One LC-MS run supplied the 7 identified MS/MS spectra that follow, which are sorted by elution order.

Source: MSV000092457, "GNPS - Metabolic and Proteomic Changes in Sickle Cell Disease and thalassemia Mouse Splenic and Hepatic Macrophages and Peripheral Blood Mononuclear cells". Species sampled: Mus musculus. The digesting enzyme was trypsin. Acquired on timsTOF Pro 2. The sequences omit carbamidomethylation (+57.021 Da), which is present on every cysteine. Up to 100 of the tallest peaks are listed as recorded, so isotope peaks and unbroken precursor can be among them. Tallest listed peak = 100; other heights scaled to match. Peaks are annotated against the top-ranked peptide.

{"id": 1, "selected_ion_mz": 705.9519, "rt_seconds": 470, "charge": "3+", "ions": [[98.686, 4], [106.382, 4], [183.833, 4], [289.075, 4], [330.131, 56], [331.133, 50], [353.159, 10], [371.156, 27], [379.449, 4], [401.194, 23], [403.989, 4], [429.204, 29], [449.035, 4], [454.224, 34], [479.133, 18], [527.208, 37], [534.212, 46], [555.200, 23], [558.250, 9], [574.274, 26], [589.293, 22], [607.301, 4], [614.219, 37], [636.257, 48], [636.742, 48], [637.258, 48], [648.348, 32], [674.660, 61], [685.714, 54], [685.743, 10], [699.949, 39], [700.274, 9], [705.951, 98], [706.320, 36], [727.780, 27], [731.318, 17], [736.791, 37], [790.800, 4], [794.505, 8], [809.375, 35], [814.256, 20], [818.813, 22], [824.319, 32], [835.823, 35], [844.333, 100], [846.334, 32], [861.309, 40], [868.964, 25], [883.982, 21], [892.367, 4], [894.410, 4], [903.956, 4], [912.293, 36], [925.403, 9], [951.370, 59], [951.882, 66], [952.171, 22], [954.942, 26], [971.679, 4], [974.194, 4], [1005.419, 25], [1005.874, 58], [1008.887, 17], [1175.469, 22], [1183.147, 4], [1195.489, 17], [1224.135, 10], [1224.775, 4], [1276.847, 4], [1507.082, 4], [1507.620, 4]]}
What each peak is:
607.30 → y5
925.40 → y8
636.26 → y11++
736.79 → y13++
844.33 → y15++
951.37 → y17++
1008.89 → y18++
330.13 → b3
429.20 → b4
589.29 → y5-H2O
727.78 → y13-H2O++
835.82 → y15-NH3++
699.95 → precursor-H2O+++
700.27 → precursor-NH3+++
705.95 → precursor+++
First choice: VDDVSQNSCADCSAAHSHR (confidence 90%)
Calculated mass: 2114.8494 Da
Error: -7.3 ppm
Precursor neutral mass: 2114.834 Da

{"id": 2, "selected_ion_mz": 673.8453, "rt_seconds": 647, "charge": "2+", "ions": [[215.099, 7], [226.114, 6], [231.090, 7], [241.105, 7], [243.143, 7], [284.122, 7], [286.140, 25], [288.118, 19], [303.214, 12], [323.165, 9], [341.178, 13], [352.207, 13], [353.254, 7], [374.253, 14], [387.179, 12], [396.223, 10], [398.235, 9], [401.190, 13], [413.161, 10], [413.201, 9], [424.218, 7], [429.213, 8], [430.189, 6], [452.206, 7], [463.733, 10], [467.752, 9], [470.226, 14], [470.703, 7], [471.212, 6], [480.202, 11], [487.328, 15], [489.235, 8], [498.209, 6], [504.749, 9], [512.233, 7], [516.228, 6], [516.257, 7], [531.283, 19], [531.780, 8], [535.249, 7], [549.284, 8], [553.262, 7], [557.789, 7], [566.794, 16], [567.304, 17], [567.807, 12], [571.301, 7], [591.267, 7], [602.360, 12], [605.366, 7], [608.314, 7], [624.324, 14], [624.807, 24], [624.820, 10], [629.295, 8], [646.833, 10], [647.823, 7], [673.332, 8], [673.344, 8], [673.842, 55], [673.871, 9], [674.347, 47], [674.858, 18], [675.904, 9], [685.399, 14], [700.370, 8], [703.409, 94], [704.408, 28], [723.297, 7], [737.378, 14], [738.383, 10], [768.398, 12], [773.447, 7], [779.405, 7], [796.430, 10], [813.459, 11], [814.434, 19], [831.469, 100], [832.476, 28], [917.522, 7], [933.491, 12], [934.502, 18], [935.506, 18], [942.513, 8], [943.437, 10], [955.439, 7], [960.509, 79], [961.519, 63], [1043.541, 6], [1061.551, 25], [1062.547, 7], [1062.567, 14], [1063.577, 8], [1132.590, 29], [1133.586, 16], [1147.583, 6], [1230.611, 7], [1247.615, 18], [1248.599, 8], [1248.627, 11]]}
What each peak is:
303.21 → y2
374.25 → y3
487.33 → y4
602.36 → y5
703.41 → y6
352.21 → y6++
831.47 → y7
960.51 → y8
1061.55 → y9
531.28 → y9++
1132.59 → y10
566.79 → y10++
1247.62 → y11
624.32 → y11++
215.10 → b2
286.14 → b3
387.18 → b4
516.23 → b5
685.40 → y6-H2O
813.46 → y7-H2O
814.43 → y7-NH3
942.51 → y8-H2O
1043.54 → y9-H2O
557.79 → y10-H2O++
1230.61 → y11-NH3
498.21 → b5-H2O
955.44 → b9-H2O
288.12 → DAT internal
430.19 → ATEQ internal
704.41 → y6 isotope
832.48 → y7 isotope
961.52 → y8 isotope
1062.55 → y9 isotope
1133.59 → y10 isotope
1248.63 → y11 isotope
First choice: VDATEQTDLAKR (confidence 99%)
Calculated mass: 1345.6838 Da
Error: -5.7 ppm
Precursor neutral mass: 1345.676 Da

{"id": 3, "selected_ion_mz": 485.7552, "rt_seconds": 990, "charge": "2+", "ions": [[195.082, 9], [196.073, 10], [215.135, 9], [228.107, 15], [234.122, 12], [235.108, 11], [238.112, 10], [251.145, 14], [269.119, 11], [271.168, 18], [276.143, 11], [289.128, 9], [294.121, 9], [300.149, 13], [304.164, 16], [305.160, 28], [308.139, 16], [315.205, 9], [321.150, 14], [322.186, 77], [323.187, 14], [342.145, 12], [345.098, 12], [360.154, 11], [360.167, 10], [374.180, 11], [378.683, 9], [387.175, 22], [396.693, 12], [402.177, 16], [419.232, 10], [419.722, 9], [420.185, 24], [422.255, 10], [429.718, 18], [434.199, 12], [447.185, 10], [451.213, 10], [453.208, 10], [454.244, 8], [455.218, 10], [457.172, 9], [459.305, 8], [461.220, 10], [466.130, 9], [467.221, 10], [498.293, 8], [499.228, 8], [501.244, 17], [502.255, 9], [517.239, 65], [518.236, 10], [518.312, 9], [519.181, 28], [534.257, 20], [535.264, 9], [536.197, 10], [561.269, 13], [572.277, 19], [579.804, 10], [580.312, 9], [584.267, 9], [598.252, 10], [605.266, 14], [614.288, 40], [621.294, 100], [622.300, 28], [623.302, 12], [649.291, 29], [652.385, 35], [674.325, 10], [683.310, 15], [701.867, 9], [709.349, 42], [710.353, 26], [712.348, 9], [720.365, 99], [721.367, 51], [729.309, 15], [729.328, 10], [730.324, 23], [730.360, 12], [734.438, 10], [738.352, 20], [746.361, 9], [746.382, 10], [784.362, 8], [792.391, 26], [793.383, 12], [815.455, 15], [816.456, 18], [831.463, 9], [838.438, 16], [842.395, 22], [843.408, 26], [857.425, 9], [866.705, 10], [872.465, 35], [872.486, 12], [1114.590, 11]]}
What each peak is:
322.19 → y2
534.26 → y4
621.29 → y5
720.37 → y6
857.43 → y7
251.15 → b2
305.16 → y2-NH3
420.19 → y3-NH3
517.24 → y4-NH3
419.23 → b4-H2O
360.15 → PDF internal
447.19 → SPDF internal
323.19 → y2 isotope
535.26 → y4 isotope
622.30 → y5 isotope
623.30 → y5 2nd isotope
721.37 → y6 isotope
First choice: IHVSPDFR (confidence 98%)
Calculated mass: 969.5032 Da
Error: -7.6 ppm
Precursor neutral mass: 969.496 Da

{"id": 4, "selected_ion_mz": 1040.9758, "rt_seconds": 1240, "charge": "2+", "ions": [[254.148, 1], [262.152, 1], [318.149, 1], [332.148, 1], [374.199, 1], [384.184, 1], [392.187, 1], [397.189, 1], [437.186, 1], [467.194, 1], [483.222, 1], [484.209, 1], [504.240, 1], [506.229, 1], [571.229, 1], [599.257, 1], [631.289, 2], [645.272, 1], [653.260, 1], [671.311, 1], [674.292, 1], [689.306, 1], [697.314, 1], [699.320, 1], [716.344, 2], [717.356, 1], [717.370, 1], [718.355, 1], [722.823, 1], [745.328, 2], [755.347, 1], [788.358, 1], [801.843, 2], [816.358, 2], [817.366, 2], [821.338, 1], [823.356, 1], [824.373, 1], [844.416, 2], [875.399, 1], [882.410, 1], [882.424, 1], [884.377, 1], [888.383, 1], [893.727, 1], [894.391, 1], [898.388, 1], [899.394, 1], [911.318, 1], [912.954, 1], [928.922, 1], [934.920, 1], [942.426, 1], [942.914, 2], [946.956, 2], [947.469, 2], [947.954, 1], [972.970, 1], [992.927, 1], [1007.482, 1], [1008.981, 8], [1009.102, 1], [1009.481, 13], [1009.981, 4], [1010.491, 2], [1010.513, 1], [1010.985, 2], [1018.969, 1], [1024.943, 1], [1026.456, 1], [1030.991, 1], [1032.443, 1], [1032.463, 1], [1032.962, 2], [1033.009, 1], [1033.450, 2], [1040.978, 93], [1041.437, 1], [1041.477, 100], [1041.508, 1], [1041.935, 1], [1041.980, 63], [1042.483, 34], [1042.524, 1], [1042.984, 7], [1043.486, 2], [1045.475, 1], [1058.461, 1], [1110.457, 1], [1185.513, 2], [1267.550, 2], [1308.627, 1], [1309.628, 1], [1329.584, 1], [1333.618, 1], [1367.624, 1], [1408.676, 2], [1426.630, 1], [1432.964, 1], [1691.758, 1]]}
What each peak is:
262.15 → y2
844.42 → y7
1007.48 → y8
1408.68 → y13
882.41 → y16++
318.15 → b2
888.38 → b8
397.19 → b3-H2O
722.82 → b13-H2O++
1008.98 → precursor-CH4SO++
1032.46 → precursor-NH3++
1040.98 → precursor++
1009.48 → precursor-CH4SO++ isotope
1009.98 → precursor-CH4SO++ 2nd isotope
1010.49 → precursor-CH4SO++ 3rd isotope
1041.48 → precursor++ isotope
1041.98 → precursor++ 2nd isotope
1042.48 → precursor++ 3rd isotope
First choice: (ac)-M(ox)KPEETGGSVYQPLDESR (confidence 90%)
Calculated mass: 2079.9419 Da
Error: -2.3 ppm
Precursor neutral mass: 2079.937 Da

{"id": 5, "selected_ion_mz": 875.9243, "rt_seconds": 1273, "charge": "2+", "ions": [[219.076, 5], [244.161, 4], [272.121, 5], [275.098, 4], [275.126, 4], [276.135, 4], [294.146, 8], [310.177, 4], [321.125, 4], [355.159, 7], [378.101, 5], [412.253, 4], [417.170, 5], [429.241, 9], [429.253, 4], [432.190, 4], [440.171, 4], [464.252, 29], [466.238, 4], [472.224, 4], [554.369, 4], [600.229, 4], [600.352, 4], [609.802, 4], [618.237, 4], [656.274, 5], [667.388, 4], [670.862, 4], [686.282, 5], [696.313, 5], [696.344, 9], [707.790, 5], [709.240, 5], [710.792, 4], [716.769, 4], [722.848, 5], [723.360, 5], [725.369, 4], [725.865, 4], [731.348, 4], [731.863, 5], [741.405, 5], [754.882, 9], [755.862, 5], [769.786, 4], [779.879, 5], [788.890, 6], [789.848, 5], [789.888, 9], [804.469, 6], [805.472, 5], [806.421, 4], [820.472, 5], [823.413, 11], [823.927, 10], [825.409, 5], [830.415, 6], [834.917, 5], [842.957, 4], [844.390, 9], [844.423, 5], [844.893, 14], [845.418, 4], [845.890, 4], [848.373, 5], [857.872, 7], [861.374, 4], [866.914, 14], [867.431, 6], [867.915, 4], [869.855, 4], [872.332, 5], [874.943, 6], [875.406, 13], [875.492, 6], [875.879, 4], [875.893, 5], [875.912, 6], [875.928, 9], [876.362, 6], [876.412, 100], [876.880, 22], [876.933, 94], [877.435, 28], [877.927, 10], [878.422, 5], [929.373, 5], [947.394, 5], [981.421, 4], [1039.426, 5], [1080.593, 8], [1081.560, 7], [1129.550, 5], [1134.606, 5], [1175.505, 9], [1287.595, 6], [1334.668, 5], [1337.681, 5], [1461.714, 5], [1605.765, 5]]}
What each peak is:
294.15 → y2
464.25 → y4
804.47 → y8
1334.67 → y16
696.34 → y17++
788.89 → y20++
417.17 → b6
618.24 → b9
947.39 → b14
1287.60 → b18
276.14 → y2-H2O
779.88 → y20-H2O++
823.41 → y21-H2O++
600.23 → b9-H2O
929.37 → b14-H2O
866.91 → precursor-H2O++
805.47 → y8 isotope
First choice: SSGAGGGGSGGSGAGGLIGLM(ox)K (confidence 90%)
Calculated mass: 1749.8316 Da
Error: +1.4 ppm
Precursor neutral mass: 1749.834 Da

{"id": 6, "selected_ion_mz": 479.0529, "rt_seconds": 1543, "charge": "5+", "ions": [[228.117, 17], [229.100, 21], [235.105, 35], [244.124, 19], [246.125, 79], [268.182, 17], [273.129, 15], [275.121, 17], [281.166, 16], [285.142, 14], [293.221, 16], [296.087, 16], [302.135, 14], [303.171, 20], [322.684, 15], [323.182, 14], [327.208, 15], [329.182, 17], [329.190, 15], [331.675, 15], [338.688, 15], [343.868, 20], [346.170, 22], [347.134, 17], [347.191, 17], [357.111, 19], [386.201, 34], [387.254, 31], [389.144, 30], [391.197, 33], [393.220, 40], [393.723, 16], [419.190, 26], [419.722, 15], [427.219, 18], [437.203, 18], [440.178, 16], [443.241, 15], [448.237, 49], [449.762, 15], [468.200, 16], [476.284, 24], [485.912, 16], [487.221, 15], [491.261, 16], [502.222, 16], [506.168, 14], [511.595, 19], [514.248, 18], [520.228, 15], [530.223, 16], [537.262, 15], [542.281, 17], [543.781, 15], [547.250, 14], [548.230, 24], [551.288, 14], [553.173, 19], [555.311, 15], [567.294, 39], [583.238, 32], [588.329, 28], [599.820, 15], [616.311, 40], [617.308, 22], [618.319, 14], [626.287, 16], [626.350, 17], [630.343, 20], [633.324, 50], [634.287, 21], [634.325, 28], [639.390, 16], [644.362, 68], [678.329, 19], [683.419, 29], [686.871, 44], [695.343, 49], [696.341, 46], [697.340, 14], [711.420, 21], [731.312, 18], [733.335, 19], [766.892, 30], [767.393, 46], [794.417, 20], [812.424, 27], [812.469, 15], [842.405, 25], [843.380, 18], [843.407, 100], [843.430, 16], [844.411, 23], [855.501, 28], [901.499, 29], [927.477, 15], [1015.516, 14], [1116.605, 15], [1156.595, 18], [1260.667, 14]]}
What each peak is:
347.19 → y3
448.24 → y4
644.36 → y6
322.68 → y6++
343.87 → y9+++
630.34 → y11++
686.87 → y12++
766.89 → y13++
511.60 → y13+++
633.32 → b5
329.18 → y3-H2O
626.35 → y6-H2O
634.33 → b5 isotope
767.39 → y13++ isotope
First choice: LKDFELLCLDDTRKPVTEAK (confidence 99%)
Calculated mass: 2390.2515 Da
Error: -9.8 ppm
Precursor neutral mass: 2390.228 Da

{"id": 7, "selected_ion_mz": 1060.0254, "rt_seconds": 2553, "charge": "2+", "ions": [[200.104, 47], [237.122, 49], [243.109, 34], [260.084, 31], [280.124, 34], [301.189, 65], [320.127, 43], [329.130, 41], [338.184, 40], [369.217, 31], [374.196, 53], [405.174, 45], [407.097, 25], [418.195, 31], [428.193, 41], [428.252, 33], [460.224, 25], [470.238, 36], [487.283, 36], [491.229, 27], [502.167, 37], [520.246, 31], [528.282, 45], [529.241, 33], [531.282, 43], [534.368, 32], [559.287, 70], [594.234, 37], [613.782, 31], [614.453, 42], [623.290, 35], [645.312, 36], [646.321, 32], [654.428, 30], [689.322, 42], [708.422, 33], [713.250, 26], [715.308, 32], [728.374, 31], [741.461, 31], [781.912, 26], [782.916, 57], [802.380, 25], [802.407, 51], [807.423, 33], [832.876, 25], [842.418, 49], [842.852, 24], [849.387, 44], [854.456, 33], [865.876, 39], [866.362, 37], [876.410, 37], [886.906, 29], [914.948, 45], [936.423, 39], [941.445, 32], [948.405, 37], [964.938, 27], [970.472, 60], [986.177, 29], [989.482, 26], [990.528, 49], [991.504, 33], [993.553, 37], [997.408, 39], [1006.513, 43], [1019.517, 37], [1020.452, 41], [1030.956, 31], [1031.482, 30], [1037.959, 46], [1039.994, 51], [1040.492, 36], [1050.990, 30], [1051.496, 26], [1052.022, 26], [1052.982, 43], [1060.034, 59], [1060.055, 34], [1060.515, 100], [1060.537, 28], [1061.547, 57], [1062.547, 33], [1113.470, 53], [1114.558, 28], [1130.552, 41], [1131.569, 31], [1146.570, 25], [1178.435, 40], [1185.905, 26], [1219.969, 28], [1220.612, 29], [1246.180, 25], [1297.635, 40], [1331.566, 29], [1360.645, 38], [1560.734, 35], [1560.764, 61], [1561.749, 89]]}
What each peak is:
338.18 → y2
1130.55 → y10
1360.65 → y12
1560.76 → y14
460.22 → b5
559.29 → b6
989.48 → b10
842.42 → y7-NH3
970.47 → y8-H2O
728.37 → y13-H2O++
329.13 → b4-H2O
First choice: MGASLVSIETAAESSFLSYR (confidence 90%)
Calculated mass: 2118.0303 Da
Error: +2.8 ppm
Precursor neutral mass: 2118.036 Da